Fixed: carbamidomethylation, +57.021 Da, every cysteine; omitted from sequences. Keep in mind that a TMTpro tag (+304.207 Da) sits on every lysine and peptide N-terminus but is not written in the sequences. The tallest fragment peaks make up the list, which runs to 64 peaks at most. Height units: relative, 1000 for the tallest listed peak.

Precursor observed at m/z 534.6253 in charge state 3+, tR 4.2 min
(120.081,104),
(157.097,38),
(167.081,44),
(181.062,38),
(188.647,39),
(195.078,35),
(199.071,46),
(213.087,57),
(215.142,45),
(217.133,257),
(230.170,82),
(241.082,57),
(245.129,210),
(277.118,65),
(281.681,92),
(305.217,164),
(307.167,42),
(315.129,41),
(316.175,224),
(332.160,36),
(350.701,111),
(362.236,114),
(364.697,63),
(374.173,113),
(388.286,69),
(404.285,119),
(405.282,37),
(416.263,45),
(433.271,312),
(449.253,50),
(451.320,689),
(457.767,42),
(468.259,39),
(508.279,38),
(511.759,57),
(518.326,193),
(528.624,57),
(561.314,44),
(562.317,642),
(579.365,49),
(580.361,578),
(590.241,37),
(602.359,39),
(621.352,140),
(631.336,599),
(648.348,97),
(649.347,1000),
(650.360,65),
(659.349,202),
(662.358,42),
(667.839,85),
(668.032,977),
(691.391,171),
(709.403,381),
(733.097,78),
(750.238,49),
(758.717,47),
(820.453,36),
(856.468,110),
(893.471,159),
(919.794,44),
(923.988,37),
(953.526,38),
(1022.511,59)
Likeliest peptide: GAESPFEEK
Estimated confidence: very strong, 99%
Monoisotopic mass: 1600.8594 Da; Mass error: -3.3 ppm; Share of listed intensity explained: 64%; Cleavages seen: 8 of 8; Protein match: Microtubule-associated protein 1B (MAP1B, P46821); Precursor neutral mass: 1600.854 Da
Peak identities:
(120.081,104) "immonium F",
(157.097,38) "n/a",
(167.081,44) "n/a",
(181.062,38) "n/a",
(188.647,39) "n/a",
(195.078,35) "n/a",
(199.071,46) "n/a",
(213.087,57) "n/a",
(215.142,45) "n/a",
(217.133,257) "PF-CO internal",
(230.170,82) "n/a",
(241.082,57) "n/a",
(245.129,210) "PF internal",
(277.118,65) "FE internal",
(281.681,92) "y2-H2O^2+",
(305.217,164) "tag ion",
(307.167,42) "n/a",
(315.129,41) "n/a",
(316.175,224) "n/a",
(332.160,36) "SPF internal",
(350.701,111) "n/a",
(362.236,114) "b1",
(364.697,63) "n/a",
(374.173,113) "PFE internal",
(388.286,69) "n/a",
(404.285,119) "n/a",
(405.282,37) "a2",
(416.263,45) "n/a",
(433.271,312) "b2",
(449.253,50) "n/a",
(451.320,689) "y1",
(457.767,42) "n/a",
(468.259,39) "y5-H2O^2+",
(508.279,38) "n/a",
(511.759,57) "n/a",
(518.326,193) "n/a",
(528.624,57) "parent-H2O^3+",
(561.314,44) "n/a",
(562.317,642) "b3",
(579.365,49) "n/a",
(580.361,578) "y2",
(590.241,37) "n/a",
(602.359,39) "n/a",
(621.352,140) "a4",
(631.336,599) "b4-H2O",
(648.348,97) "n/a",
(649.347,1000) "b4",
(650.360,65) "n/a",
(659.349,202) "n/a",
(662.358,42) "n/a",
(667.839,85) "n/a",
(668.032,977) "n/a",
(691.391,171) "y3-H2O",
(709.403,381) "y3",
(733.097,78) "n/a",
(750.238,49) "n/a",
(758.717,47) "n/a",
(820.453,36) "n/a",
(856.468,110) "y4",
(893.471,159) "b6",
(919.794,44) "n/a",
(923.988,37) "n/a",
(953.526,38) "y5",
(1022.511,59) "b7"

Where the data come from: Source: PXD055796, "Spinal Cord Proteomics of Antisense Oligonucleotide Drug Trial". The sample is from Homo sapiens. Recorded for this sample: run type: fraction series; material: spinal cord tissue; extract: high-pH reversed-phase peptide fraction; fraction: 57. Enzyme used for proteolysis: trypsin. Instrument: Orbitrap Astral; fragmentation: HCD.